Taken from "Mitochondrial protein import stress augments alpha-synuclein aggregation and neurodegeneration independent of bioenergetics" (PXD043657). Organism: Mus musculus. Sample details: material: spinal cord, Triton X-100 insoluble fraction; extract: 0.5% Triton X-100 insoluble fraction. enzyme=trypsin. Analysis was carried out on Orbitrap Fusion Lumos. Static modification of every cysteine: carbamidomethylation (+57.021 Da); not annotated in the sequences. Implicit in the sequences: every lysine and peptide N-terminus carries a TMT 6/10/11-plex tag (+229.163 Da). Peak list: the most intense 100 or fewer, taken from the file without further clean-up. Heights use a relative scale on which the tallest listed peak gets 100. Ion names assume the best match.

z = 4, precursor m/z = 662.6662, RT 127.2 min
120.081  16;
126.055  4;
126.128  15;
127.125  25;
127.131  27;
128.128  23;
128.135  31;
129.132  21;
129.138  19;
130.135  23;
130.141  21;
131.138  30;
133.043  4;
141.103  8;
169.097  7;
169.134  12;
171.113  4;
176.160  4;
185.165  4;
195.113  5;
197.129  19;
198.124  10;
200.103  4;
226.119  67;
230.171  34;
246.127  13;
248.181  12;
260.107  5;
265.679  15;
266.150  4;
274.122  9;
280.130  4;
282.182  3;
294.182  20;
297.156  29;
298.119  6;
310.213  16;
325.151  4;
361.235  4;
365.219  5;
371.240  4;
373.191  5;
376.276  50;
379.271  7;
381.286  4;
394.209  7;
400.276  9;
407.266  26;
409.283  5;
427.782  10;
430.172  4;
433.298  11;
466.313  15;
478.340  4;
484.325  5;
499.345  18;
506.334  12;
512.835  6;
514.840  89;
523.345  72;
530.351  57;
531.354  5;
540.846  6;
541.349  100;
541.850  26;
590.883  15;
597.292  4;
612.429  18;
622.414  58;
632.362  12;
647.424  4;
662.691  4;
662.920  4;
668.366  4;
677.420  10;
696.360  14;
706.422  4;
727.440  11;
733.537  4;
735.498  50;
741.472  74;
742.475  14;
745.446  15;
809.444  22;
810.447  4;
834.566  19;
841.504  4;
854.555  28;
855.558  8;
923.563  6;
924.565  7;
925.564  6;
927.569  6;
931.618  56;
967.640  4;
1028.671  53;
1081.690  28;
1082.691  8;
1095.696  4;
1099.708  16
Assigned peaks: reporter ion = 126.128, reporter ion = 127.125, reporter ion = 127.131, reporter ion = 128.128, reporter ion = 128.135, reporter ion = 129.132, reporter ion = 129.138, reporter ion = 130.135, reporter ion = 130.141, reporter ion = 131.138, C(cam) immonium = 133.043, tag ion = 230.171, internal-LVP = 310.213, y6+++ = 361.235, internal-VCL = 373.191, y1+ = 376.276, b2+ = 400.276, b3+ = 499.345, y6++ = 541.349, y6++ iso1 = 541.850, y7++ = 590.883, b4+ = 612.429, y8++ = 647.424, internal-PGGHK = 706.422, y9++ = 727.440, y2+ = 733.537, b5+ = 741.472, b5+ iso1 = 742.475, b6+ = 854.555, b6+ iso1 = 855.558, b7+ = 967.640, y6+ = 1081.690, y6+ iso1 = 1082.691, b9+ = 1095.696
What it could be:
1. VAVLEILGAVCLVPGGHKK [99%]
Molecular formula: C113[13C]12H214N27[15N]3O29S; Calculated mass: 2646.6227 Da; Cleavages seen: 13 of 18; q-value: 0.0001; Measured neutral mass: 2646.636 Da; Stretches of unproven order: V1-A2, G8-A9, P14-H17